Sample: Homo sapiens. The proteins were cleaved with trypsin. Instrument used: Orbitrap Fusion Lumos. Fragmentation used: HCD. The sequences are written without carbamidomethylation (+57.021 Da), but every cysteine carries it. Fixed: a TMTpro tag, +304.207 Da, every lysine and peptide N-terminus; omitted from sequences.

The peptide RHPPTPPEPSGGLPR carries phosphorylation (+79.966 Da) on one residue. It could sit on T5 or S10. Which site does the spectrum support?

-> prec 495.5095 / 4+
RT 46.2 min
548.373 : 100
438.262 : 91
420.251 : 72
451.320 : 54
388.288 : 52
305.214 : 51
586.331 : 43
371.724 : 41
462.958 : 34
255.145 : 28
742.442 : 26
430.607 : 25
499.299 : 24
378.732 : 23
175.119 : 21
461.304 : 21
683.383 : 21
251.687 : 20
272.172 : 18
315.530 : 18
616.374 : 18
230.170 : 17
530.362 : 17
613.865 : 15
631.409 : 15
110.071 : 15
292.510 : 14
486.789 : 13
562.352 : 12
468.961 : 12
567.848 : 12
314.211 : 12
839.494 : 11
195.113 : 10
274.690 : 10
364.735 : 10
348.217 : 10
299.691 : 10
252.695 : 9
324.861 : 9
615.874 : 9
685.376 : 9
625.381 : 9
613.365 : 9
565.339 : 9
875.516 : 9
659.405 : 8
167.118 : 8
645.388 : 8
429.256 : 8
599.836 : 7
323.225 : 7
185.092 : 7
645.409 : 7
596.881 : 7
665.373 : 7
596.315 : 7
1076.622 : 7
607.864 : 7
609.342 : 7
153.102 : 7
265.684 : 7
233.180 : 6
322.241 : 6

Modified at T5: RHPPT(ph)PPEPSGGLPR. It is T5, and not S10, that fits y6+ at 586.331 and y7+ at 683.383.

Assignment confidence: near certain
Assigned peaks:
* 110.071 = immonium H
* 175.119 = y1+
* 255.145 = y2-NH3+
* 272.172 = y2+
* 299.691 = b2++
* 305.214 = intact tag
* 348.217 = b3++
* 438.262 = b5-H3PO4++
* 486.789 = b6-H3PO4++
* 499.299 = y5+
* 586.331 = y6+
* 599.836 = b8-H3PO4++
* 665.373 = y7-H2O+
* 683.383 = y7+
* 875.516 = b5-H3PO4+